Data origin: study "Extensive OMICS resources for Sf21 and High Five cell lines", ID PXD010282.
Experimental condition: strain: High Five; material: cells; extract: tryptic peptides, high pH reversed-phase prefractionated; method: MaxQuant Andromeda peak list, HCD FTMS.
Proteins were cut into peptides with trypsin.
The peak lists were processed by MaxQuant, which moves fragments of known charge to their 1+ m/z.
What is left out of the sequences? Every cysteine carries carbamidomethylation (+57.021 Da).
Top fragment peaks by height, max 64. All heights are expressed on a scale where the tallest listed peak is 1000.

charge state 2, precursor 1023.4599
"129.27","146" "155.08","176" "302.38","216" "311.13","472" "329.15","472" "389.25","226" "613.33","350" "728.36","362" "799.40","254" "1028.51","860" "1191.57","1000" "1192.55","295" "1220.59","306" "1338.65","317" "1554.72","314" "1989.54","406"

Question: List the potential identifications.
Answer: EAQYDTFYTQADFGYVK [99%]

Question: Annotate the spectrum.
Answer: b_3-H2O = 311.13 | b_3 = 329.15 | y_5 = 613.33 | y_6 = 728.36 | y_7 = 799.40 | y_9 = 1028.51 | y_10 = 1191.57 | y_13 = 1554.72

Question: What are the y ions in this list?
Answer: y5, y6, y7, y9, y10 and y13.

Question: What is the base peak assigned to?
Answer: m/z 1191.57 represents y_10, namely the last 10 residues (YTQADFGYVK), charge 1+.